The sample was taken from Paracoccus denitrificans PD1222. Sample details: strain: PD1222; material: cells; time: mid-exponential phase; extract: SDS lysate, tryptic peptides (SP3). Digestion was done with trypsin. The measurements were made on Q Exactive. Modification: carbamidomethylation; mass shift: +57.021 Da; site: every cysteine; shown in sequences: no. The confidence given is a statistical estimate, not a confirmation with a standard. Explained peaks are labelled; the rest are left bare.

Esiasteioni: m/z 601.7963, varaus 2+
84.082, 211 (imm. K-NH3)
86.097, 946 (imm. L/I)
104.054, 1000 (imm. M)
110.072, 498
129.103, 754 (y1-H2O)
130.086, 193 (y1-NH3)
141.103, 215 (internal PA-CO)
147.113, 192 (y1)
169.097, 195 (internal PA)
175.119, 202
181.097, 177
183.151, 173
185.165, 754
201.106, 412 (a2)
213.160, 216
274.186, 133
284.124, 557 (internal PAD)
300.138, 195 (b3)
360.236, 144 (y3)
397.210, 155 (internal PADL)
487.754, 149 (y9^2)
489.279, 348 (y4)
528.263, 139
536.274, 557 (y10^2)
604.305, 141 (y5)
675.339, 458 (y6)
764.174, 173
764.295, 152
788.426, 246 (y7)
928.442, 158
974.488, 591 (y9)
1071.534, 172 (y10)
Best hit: MPADLADEGRK
Conf.: high, 99%
Runners-up: none close
Modifications: none; Chemical formula: C49H83N15O18S; Calculated mass: 1201.5761 Da; Mass error: +1.6 ppm; Explained intensity: 74%; Bonds covered: 9 of 10; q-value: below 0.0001; Protein match: Uncharacterized protein (Pden_0368, A1AYY8); Order not shown by the fragments: G9-R10